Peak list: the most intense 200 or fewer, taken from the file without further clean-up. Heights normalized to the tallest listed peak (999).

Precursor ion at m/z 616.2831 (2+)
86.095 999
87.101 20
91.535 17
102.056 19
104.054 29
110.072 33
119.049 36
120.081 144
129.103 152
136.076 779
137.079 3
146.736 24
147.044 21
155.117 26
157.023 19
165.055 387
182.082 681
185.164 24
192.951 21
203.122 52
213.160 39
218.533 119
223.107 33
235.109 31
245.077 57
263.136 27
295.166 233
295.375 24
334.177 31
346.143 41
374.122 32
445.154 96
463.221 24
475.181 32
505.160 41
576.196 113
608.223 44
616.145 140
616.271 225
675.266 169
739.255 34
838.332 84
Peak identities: imm(L/I) 86.095, imm(Y) 136.076, y1 182.082, y2 295.166, b6 675.266, DEEA internal 445.154, b7 838.332, DE internal 245.077, a2 203.122, MDEE internal 505.160, b3 346.143, VL internal 213.160, DEE internal 374.122, AYV internal 334.177, AY internal 235.109, imm(M) 104.054, VL-28 internal 185.164, EAYV internal 463.221, imm(E) 102.056, imm(Y) iso1 137.079
Interpretation: VMDEEAYVLY
Chance of being right: 99%
Other contenders: nothing close
Modifications: none | Precursor mass error: +3.1 ppm | Cleavages seen: 5 of 9 | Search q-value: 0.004 | From protein: Glutamate-rich WD repeat-containing protein 1 (GRWD1, Q9BQ67) | Residues whose order the peaks leave open: V1-D3, E4-A6

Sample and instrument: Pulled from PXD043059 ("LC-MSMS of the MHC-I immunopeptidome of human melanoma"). The sample was taken from Homo sapiens. No protease was used to prepare these peptides. The mass spectrometer used for acquisition was orbitrap.